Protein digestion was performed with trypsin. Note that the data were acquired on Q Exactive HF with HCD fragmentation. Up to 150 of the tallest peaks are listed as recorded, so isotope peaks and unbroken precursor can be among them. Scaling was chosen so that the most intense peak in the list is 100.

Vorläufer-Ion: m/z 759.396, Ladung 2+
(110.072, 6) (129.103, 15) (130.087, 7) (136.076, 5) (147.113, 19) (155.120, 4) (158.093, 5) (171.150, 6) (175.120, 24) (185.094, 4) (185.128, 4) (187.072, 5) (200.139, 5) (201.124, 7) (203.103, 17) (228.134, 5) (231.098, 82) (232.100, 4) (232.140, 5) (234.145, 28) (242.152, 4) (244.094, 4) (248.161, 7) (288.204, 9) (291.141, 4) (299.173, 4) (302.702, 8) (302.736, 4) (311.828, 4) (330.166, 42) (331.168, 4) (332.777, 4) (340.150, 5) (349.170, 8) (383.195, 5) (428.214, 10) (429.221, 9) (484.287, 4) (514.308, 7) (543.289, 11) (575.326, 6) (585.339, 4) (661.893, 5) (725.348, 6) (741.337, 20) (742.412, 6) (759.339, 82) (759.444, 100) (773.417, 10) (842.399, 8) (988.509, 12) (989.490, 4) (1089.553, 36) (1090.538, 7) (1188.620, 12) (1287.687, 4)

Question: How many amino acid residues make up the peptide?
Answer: Residue count: 14.

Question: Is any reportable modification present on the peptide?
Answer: The answer is no.

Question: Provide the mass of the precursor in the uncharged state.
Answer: 1516.777 Da. Working: subtract the proton mass 1.00728 from the m/z, then multiply by 2.

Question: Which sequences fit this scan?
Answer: TEVVTSQTSTHVTK (0.99)

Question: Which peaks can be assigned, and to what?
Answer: 110.072 (imm H), 129.103 (y1-H2O), 130.087 (y1-NH3), 147.113 (y1), 201.124 (internal-VT), 203.103 (a2), 231.098 (b2), 232.100 (b2+i), 248.161 (y2), 330.166 (b3), 331.168 (b3+i), 484.287 (y4), 585.339 (y5), 773.417 (y7), 988.509 (y9), 1089.553 (y10), 1188.620 (y11), 1287.687 (y12)

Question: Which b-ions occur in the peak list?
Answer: b2 and b3.

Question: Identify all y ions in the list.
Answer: y1, y2, y4, y5, y7, y9, y10, y11 and y12.

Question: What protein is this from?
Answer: Transmembrane cell adhesion receptor mua-3 (mua-3, P34576, Caenorhabditis elegans), residues 3753 to 3766.